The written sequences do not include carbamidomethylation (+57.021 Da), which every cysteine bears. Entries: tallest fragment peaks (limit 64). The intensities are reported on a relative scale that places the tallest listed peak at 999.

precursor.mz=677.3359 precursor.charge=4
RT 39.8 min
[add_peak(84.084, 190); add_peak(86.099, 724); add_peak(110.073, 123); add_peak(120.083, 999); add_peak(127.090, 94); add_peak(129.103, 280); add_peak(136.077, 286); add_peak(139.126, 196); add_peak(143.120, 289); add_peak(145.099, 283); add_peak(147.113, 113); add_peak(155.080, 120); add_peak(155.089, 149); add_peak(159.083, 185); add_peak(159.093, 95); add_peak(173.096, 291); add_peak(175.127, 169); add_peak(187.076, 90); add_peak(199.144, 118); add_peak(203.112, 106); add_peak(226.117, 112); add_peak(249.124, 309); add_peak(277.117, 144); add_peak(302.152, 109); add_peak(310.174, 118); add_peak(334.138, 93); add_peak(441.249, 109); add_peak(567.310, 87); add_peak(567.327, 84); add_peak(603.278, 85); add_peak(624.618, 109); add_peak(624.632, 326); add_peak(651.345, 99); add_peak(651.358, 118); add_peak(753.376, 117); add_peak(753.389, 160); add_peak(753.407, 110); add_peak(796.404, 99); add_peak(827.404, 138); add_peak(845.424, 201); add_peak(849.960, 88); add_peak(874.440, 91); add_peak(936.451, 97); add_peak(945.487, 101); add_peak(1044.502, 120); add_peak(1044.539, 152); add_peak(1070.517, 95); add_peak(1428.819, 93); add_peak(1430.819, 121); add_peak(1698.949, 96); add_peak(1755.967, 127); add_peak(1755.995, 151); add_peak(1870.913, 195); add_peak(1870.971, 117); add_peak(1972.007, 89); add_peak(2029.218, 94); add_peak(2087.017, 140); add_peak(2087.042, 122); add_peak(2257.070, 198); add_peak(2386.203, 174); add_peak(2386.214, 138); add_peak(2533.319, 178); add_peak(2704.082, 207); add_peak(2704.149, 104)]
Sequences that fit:
1. ATFEGIDMEAVNKYKDDVISGLYK (0.90)
Calculated monoisotopic mass: 2705.3258 Da; Precursor error: -4.2 ppm; Share of listed intensity explained: 36%; Bonds covered: 7 of 23; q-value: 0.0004; Measured neutral mass: 2705.314 Da
Explained peaks: 147.113 (y1+), 310.174 (y2+), 567.310 (y5+), 1044.502 (y18++), 753.389 (y20+++), 796.404 (y21+++), 845.424 (y22+++), 1070.517 (b19++), 129.103 (y1-H2O+), 155.080 (b2-H2O+), 302.152 (b3-H2O+), 145.099 (a2+), 334.138 (int FEG), 86.099 (immonium L/I), 120.083 (immonium F), 136.077 (immonium Y)

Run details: The sample is from Streptomyces globisporus. The sample: material: mycelium; setting: rhizosphere isolate of wild medicinal plants; medium: ISP-4 broth; time: 3 days growth; extract: intracellular proteins, tryptic digest. Proteins were subjected to digestion with trypsin. Data acquired on TripleTOF 5600.